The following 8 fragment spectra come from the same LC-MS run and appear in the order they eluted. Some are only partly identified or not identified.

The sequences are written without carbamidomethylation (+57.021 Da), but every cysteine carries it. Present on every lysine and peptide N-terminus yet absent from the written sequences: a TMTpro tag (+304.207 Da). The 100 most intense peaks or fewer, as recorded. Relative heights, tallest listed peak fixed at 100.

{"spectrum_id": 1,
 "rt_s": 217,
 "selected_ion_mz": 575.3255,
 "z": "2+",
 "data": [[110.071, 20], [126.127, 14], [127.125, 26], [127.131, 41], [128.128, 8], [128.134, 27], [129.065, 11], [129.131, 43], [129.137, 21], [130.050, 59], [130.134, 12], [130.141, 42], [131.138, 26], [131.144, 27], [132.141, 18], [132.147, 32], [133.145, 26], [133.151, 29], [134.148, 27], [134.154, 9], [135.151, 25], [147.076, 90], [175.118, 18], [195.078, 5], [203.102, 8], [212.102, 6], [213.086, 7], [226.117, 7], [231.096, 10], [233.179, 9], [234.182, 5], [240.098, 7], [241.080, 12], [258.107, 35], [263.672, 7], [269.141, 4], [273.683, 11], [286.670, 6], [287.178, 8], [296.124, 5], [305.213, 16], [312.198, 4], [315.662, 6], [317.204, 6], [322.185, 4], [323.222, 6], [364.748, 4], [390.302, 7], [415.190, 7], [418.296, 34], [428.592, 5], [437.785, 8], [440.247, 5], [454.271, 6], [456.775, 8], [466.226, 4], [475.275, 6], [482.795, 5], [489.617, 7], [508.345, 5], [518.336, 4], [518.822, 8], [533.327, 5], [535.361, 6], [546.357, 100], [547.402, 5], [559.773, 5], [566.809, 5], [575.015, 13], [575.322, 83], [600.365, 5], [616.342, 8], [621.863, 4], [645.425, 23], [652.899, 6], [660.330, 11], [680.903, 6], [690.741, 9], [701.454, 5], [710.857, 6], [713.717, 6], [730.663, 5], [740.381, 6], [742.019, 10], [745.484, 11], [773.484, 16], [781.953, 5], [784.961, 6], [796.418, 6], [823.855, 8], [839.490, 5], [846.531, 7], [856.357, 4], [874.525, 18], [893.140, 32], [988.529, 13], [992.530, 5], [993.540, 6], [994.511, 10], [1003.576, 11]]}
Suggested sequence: IQVQTEQ [0.75]; else other [0.25]
Fragment annotation:
147.076 → y(1)
418.296 → b(1)
546.357 → b(2)
645.425 → b(3)
773.484 → b(4)
874.525 → b(5)
1003.576 → b(6)
129.065 → y(1)-H2O
258.107 → y(2)-H2O
390.302 → a(1)
745.484 → a(4)
846.531 → a(5)
566.809 → precursor-NH3++
575.322 → precursor++
305.213 → whole tag
126.127 → reporter ion
127.125 → reporter ion
127.131 → reporter ion
128.128 → reporter ion
128.134 → reporter ion
129.131 → reporter ion
129.137 → reporter ion
130.134 → reporter ion
130.141 → reporter ion
131.138 → reporter ion
131.144 → reporter ion
132.141 → reporter ion
132.147 → reporter ion
133.145 → reporter ion
133.151 → reporter ion
134.148 → reporter ion
134.154 → reporter ion
135.151 → reporter ion

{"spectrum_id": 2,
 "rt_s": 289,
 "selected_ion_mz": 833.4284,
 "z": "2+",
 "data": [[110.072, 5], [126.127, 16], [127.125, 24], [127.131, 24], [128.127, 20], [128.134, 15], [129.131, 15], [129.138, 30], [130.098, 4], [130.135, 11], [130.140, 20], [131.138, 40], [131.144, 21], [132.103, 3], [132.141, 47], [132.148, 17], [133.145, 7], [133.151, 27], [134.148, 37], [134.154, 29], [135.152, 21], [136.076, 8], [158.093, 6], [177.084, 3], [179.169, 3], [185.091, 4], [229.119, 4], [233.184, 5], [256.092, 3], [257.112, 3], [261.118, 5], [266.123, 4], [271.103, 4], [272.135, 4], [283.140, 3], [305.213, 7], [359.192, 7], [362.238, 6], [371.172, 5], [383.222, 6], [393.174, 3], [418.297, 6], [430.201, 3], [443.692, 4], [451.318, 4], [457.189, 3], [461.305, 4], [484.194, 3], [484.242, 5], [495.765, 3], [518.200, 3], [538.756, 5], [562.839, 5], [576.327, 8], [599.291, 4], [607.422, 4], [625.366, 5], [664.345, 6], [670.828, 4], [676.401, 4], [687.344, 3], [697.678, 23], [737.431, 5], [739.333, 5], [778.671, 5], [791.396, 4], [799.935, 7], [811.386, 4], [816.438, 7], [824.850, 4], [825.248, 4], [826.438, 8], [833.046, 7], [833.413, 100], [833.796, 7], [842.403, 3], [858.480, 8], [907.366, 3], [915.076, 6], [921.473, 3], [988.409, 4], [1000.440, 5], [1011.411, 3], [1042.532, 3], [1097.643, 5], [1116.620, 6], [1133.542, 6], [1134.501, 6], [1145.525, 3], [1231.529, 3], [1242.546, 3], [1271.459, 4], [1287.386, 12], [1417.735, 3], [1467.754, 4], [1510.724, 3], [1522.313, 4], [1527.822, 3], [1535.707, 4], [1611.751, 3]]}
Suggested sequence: LDCDANTVNLAR [0.50]; else other [0.50]
Fragment annotation:
858.480 → y(8)
1133.542 → y(10)
418.297 → b(1)
158.093 → y(1)-NH3
1231.529 → y(11)-NH3
305.213 → whole tag
126.127 → reporter ion
127.125 → reporter ion
127.131 → reporter ion
128.127 → reporter ion
128.134 → reporter ion
129.131 → reporter ion
129.138 → reporter ion
130.135 → reporter ion
130.140 → reporter ion
131.138 → reporter ion
131.144 → reporter ion
132.141 → reporter ion
132.148 → reporter ion
133.145 → reporter ion
133.151 → reporter ion
134.148 → reporter ion
134.154 → reporter ion
135.152 → reporter ion

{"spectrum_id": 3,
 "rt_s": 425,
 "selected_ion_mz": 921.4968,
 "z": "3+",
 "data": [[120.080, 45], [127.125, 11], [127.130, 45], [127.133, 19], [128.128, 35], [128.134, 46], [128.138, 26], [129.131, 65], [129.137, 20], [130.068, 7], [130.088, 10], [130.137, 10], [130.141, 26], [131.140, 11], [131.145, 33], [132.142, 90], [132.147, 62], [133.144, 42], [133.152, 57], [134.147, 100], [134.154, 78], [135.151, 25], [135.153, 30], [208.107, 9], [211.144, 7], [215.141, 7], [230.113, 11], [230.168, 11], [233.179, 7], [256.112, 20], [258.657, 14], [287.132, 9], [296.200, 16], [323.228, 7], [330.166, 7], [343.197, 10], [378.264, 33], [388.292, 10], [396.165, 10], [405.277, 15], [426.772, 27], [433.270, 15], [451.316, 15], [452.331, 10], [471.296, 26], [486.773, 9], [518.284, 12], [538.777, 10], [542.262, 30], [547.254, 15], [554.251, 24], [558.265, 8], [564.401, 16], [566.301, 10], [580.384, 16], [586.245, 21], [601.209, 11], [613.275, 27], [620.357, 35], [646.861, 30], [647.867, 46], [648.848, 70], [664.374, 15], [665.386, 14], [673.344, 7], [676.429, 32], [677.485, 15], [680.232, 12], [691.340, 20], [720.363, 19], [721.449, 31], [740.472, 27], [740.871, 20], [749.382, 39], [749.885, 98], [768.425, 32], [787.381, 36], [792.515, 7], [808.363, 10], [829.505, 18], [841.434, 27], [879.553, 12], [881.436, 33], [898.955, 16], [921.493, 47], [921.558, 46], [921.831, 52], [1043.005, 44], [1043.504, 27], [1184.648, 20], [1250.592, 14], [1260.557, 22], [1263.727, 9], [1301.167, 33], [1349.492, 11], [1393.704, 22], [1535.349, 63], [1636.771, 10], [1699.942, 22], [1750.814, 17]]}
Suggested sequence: KDAEEDDSLANSSDLLK [0.98]
Source protein: Proenkephalin-A (PENK, P01210)
Organism: Homo sapiens
Order taken from the database: K1-D2, A3-D6, D7-S8, L9-N11
Fragment annotation:
451.316 → y(1)
564.401 → y(2)
677.485 → y(3)
792.515 → y(4)
879.553 → y(5)
426.772 → b(2)++
648.848 → b(6)++
749.885 → b(8)++
898.955 → b(11)++
1393.704 → b(7)-H2O
740.871 → b(8)-H2O++
921.493 → precursor+++
127.125 → reporter ion
127.130 → reporter ion
127.133 → reporter ion
128.128 → reporter ion
128.134 → reporter ion
128.138 → reporter ion
129.131 → reporter ion
129.137 → reporter ion
130.137 → reporter ion
130.141 → reporter ion
131.140 → reporter ion
131.145 → reporter ion
132.142 → reporter ion
132.147 → reporter ion
133.144 → reporter ion
133.152 → reporter ion
134.147 → reporter ion
134.154 → reporter ion
135.151 → reporter ion
135.153 → reporter ion
921.831 → precursor+++ 13C

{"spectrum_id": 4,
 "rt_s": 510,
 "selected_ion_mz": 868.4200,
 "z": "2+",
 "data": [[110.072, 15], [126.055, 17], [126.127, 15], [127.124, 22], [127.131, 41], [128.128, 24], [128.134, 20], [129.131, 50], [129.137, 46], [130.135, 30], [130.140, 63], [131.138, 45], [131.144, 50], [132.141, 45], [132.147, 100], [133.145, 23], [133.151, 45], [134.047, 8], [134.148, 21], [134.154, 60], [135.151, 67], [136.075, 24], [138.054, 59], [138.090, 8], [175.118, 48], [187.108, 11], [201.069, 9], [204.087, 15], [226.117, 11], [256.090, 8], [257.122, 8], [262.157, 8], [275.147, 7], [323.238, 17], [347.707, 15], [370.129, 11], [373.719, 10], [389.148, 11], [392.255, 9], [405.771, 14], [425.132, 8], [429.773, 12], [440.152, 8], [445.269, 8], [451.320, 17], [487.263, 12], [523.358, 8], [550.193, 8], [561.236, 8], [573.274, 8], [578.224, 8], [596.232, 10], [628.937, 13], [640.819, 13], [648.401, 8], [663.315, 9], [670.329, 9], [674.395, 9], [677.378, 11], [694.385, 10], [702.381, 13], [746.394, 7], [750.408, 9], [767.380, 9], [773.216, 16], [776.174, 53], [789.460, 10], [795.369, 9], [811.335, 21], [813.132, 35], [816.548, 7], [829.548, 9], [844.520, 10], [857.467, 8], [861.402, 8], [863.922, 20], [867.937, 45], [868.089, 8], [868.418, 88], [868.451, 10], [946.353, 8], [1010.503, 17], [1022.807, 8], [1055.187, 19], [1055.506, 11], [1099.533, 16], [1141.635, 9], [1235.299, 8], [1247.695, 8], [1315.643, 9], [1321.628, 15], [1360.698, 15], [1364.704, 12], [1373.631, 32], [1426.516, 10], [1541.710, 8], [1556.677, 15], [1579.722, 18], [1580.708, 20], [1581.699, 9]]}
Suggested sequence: no confident match

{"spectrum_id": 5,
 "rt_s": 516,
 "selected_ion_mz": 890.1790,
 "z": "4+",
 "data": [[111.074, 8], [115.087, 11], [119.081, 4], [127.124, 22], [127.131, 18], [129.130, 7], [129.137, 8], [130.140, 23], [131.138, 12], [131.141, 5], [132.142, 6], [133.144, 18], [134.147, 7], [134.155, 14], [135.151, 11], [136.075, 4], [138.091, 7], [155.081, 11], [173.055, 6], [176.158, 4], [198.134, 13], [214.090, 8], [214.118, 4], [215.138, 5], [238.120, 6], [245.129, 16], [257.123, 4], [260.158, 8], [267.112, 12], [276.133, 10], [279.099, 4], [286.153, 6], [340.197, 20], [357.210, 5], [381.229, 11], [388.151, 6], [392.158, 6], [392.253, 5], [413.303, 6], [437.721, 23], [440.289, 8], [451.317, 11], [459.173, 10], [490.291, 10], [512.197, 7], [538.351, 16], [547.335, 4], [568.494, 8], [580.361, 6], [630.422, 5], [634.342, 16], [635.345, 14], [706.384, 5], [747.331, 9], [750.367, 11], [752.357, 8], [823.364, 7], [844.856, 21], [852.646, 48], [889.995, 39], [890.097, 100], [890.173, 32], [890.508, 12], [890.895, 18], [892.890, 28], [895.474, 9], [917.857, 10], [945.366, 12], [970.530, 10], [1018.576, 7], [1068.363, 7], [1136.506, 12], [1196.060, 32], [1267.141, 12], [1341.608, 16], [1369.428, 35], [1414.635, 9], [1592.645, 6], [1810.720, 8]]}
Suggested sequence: no reliable match

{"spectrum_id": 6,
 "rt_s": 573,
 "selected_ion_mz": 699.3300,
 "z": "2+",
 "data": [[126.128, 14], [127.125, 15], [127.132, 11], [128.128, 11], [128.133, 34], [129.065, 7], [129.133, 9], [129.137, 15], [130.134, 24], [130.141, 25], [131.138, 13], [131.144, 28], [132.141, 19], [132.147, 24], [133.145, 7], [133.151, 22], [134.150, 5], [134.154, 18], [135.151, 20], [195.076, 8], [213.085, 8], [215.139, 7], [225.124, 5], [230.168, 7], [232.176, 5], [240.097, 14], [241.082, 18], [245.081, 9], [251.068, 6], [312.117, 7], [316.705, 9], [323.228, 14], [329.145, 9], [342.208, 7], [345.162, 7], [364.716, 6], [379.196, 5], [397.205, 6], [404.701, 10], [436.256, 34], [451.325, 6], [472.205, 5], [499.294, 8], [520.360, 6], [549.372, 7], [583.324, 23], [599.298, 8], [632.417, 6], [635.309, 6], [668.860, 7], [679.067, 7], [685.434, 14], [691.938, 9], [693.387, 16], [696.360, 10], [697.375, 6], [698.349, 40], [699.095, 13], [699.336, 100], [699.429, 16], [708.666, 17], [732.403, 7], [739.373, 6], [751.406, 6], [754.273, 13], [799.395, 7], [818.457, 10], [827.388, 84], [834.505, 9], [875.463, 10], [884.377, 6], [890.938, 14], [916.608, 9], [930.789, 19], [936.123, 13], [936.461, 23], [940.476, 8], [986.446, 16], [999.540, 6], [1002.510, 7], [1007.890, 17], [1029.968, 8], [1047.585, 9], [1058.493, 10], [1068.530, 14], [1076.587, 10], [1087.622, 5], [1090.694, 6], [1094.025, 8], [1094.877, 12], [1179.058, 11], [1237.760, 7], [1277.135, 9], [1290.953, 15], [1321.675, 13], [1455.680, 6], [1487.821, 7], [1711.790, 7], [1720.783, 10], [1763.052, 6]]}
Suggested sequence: unassigned

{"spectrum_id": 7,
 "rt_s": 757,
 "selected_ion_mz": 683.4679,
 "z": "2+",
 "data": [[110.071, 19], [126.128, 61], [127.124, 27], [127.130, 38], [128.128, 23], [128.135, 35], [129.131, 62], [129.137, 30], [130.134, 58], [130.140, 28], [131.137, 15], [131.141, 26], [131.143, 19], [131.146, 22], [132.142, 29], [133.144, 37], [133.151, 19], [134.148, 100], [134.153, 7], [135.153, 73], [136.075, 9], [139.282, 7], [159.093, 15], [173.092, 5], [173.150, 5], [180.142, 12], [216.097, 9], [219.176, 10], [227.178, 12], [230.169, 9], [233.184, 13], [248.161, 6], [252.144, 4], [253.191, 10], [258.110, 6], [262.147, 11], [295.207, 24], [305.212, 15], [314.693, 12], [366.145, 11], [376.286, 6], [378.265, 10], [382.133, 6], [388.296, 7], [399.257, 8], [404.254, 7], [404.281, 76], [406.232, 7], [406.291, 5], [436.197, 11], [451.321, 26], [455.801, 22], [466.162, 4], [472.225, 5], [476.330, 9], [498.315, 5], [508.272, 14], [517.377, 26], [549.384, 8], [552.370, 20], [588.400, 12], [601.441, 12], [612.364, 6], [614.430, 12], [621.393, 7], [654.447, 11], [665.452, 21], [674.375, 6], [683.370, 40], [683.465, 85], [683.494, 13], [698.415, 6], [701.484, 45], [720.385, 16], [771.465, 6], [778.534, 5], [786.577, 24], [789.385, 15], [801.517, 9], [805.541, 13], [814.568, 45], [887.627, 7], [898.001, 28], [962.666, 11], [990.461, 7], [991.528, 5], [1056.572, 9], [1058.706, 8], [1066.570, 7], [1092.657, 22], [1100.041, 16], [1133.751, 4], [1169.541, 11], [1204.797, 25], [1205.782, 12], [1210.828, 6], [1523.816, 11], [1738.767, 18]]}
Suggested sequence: VLALLTK [0.75]; else other [0.25]
Fragment annotation:
451.321 → y(1)
552.370 → y(2)
665.452 → y(3)
778.534 → y(4)
962.666 → y(6)
404.281 → b(1)
517.377 → b(2)
588.400 → b(3)
701.484 → b(4)
814.568 → b(5)
376.286 → a(1)
786.577 → a(5)
683.465 → precursor++
399.257 → internal ALLT
305.212 → whole tag
126.128 → reporter ion
127.124 → reporter ion
127.130 → reporter ion
128.128 → reporter ion
128.135 → reporter ion
129.131 → reporter ion
129.137 → reporter ion
130.134 → reporter ion
130.140 → reporter ion
131.137 → reporter ion
131.141 → reporter ion
131.143 → reporter ion
131.146 → reporter ion
132.142 → reporter ion
133.144 → reporter ion
133.151 → reporter ion
134.148 → reporter ion
134.153 → reporter ion
135.153 → reporter ion

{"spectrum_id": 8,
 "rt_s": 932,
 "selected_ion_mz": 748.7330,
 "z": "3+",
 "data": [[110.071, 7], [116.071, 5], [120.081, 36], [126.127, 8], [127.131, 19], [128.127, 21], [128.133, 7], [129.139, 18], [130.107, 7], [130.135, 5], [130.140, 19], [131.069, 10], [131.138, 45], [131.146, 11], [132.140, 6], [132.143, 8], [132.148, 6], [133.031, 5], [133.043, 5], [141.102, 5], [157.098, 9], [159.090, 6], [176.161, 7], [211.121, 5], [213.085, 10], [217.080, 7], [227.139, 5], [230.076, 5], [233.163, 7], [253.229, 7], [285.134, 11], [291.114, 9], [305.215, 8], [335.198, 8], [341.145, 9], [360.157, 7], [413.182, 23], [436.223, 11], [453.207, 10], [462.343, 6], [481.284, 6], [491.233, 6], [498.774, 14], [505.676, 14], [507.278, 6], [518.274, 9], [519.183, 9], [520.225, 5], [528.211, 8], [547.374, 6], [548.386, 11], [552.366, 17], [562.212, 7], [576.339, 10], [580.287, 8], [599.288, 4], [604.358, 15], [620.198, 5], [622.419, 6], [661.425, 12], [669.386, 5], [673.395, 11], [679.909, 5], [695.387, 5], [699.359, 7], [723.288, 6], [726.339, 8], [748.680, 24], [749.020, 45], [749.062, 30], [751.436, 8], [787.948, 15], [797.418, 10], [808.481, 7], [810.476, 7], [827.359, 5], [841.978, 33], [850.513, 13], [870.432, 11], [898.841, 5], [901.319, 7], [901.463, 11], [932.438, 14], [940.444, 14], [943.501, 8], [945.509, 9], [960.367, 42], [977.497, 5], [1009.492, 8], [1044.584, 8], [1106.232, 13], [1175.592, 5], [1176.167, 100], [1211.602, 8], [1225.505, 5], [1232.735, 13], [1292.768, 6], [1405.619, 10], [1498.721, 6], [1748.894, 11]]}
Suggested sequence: unassigned

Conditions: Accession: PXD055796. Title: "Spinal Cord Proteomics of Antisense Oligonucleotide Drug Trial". Sampled organism(s): Homo sapiens. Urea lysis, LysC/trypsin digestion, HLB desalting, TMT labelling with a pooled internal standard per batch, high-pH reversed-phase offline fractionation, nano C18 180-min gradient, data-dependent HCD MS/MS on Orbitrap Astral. The sample: run type: fraction series; material: spinal cord tissue; extract: high-pH reversed-phase peptide fraction; fraction: 60. Protease: trypsin. Measured on Orbitrap Astral (HCD).